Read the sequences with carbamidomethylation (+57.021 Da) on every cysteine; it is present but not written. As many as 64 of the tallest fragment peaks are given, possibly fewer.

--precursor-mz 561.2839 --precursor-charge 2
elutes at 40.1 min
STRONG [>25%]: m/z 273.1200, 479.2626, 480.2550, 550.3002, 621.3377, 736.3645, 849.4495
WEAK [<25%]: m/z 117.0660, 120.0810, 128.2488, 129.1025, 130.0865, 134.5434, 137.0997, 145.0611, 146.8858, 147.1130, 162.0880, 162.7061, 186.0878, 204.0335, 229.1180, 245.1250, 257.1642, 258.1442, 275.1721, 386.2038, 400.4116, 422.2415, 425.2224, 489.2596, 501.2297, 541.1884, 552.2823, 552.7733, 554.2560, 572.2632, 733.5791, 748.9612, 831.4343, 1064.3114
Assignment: SGQLDAAGFQK [confident, 99%]
Calculated monoisotopic mass: 1120.5513 Da | Share of listed intensity explained: 92% | Bond coverage: 9 of 10
Interpreted peaks: 117.0660 is a2 | 120.0810 is immonium F | 129.1025 is y1-18 | 130.0865 is y1-17 | 145.0611 is b2 | 147.1130 is y1 | 186.0878 is internal-GQ | 229.1180 is internal-LD | 245.1250 is a3 | 258.1442 is y2-17 | 273.1200 is b3 | 275.1721 is y2 | 386.2038 is b4 | 422.2415 is y3 | 479.2626 is y4 | 480.2550 is y9-18(2+) | 489.2596 is y9(2+) | 501.2297 is b5 | 550.3002 is y5 | 552.2823 is p-18(2+) | 552.7733 is p-17(2+) | 554.2560 is b6-18 | 572.2632 is b6 | 621.3377 is y6 | 736.3645 is y7 | 831.4343 is y8-18 | 849.4495 is y8

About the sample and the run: The sample comes from Homo sapiens. Fragment ions were generated by HCD.